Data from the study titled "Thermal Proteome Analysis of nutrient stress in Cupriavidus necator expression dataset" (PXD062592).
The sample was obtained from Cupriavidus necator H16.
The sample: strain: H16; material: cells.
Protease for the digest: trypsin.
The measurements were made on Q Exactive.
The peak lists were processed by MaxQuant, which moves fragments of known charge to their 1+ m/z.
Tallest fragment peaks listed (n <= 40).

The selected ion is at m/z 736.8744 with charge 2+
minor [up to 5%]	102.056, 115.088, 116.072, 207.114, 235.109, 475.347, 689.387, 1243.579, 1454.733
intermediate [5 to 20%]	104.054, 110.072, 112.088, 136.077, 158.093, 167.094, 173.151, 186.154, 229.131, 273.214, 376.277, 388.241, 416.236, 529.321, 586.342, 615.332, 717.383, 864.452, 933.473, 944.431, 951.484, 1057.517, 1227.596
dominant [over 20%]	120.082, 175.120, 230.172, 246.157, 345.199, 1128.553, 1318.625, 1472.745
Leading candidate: (tmt)-DALGMFSFEAR
Certainty: 99%
Chemical formula: C63[13C]4H102N15[15N]O19S
Precursor mass error: +0.7 ppm
Share of listed intensity explained: 77%
Cleavages seen: 9 of 10
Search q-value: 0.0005
Protein: Tryptophan--tRNA ligase (trpS, Q0KEA6)
Protein positions: 333-343
Neutral mass: 1471.734 Da
Order not fixed by the main ion series: F8-E9
Marked peaks: 102.056: immonium E | 104.054: immonium M | 112.088: immonium R-NH3 | 120.082: immonium F | 158.093: y1-NH3 | 175.120: y1 | 207.114: int. FS-CO | 229.131: y2-NH3 | 230.172: tag ion | 235.109: int. FS | 246.157: y2 | 345.199: b1 | 388.241: a2 | 416.236: b2 | 529.321: b3 | 586.342: b4 | 689.387: a5 | 717.383: b5 | 864.452: b6 | 933.473: b7-H2O | 944.431: y8 | 951.484: b7 | 1057.517: y9 | 1128.553: y10 | 1227.596: b9 | 1472.745: parent